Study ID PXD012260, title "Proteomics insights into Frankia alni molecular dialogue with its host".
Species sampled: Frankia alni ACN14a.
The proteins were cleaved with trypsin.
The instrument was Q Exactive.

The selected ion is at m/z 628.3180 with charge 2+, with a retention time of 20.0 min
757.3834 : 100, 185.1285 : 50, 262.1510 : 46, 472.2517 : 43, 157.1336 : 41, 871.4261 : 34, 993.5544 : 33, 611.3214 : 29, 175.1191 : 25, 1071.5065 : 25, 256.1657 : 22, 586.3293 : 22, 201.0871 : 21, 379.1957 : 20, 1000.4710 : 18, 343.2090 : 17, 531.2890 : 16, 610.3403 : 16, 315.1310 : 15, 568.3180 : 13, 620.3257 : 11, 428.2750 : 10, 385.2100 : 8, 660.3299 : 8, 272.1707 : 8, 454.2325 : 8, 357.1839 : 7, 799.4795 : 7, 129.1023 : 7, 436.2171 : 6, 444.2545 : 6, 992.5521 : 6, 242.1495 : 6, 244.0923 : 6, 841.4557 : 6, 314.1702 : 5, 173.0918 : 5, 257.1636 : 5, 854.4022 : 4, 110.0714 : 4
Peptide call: ALAENPESTPAR (0.99)
PTMs: none | Calculated monoisotopic mass: 1254.6204 Da | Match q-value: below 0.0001 | Organism: Frankia alni | Neutral mass: 1254.621 Da
Fragment matches: y1 175.12, y3 343.21, y4 444.25, y5 531.29, y6 660.33, y7 757.38, y7(2+) 379.20, y8 871.43, y8(2+) 436.22, y9 1000.47, y10 1071.51, b2 185.13, b3 256.17, b4 385.21, y8-17 854.40, a2 157.13, AE-28 internal 173.09, AE internal 201.09, EN internal 244.09, LAE internal 314.17, AEN internal 315.13